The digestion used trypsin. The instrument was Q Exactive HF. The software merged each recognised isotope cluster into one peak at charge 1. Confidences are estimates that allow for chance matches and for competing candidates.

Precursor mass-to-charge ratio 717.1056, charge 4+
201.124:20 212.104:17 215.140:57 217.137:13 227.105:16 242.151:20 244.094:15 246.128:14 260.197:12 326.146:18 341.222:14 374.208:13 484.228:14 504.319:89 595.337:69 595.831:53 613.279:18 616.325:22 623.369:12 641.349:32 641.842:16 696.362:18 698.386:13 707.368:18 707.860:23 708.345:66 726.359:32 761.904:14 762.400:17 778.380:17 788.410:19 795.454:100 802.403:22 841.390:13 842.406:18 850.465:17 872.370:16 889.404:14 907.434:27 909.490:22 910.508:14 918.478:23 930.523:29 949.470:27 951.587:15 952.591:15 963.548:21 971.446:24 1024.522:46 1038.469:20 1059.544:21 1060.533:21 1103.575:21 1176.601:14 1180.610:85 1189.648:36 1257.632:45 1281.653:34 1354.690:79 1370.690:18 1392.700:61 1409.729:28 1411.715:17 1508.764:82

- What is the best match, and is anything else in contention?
  LTPNNWTLDQC[+57.0215]IQTGVDNPGHPFIK (secure, 99%)

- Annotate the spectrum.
  215.140 b2
260.197 y2
326.146 int PNN
504.319 y4
696.362 y13-H2O++
708.345 b6-H2O
726.359 b6
761.904 y14++
762.400 y14++ isotope
795.454 y7
909.490 y8
1024.522 y9
1180.610 y11
1281.653 y12
1392.700 y13-NH3
1409.729 y13

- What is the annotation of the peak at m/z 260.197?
  For m/z 260.197, the assignment is y2: the last 2 residues (IK), charge 1+.